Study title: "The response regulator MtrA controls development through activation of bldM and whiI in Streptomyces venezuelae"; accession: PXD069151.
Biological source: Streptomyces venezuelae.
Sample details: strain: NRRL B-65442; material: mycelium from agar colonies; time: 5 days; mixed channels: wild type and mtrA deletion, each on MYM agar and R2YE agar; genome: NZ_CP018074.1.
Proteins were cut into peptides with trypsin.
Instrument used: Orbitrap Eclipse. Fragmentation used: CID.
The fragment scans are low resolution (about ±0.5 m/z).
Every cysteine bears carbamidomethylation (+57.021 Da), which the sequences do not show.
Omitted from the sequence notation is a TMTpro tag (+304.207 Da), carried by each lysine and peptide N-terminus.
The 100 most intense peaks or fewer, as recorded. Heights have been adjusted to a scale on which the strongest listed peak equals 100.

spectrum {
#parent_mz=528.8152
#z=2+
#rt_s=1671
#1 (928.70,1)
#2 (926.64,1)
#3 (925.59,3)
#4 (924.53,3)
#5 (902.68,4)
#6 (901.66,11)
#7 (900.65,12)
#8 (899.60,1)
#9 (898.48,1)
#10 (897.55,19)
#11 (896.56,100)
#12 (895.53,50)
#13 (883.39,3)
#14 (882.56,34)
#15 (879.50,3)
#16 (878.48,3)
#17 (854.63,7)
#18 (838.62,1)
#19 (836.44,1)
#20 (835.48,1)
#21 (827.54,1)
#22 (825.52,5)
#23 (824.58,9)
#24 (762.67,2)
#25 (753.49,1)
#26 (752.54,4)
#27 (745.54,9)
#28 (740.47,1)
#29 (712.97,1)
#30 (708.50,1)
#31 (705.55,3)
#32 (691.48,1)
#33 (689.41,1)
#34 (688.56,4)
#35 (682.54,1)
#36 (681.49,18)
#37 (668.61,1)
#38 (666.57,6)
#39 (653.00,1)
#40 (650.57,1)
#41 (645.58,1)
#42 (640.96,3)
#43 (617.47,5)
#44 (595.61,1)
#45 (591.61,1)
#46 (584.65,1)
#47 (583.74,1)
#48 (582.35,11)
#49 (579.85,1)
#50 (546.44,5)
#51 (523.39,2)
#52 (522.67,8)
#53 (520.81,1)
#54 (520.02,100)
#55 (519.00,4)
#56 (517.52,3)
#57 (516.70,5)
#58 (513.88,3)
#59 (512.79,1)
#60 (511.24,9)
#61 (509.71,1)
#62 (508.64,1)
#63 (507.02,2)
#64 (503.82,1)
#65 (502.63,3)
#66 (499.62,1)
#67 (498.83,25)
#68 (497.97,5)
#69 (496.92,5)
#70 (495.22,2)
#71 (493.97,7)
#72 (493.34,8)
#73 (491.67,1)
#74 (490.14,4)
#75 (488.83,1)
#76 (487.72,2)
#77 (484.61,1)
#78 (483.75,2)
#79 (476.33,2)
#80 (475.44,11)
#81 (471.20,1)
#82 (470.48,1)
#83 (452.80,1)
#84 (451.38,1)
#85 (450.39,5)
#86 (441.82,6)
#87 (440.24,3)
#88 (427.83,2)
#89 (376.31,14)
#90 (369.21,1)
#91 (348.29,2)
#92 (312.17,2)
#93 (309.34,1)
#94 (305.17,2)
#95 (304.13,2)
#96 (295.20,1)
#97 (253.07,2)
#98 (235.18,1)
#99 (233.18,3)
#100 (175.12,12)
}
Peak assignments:
175.12  y1
376.31  b1
440.24  y4
475.44  b2
476.33  b2 13C
493.34  y5-H2O
511.24  y5
520.02  precursor-H2O^2+
546.44  b3
582.35  y6
617.47  b4
681.49  y7
682.54  y7 13C
688.56  b5
689.41  b5 13C
825.52  b6
882.56  b7
883.39  b7 13C
Best candidate: AVAAAHGR, 99%
Monoisotopic mass: 1055.6161 Da; Precursor error: -0.2 ppm; Bond coverage: 7 of 7; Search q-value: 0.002; Source protein: Oxidoreductase (DEJ51_27900, A0A5P2DTA7); Position in protein: 208-215; Species: Streptomyces venezuelae; Measured neutral mass: 1055.616 Da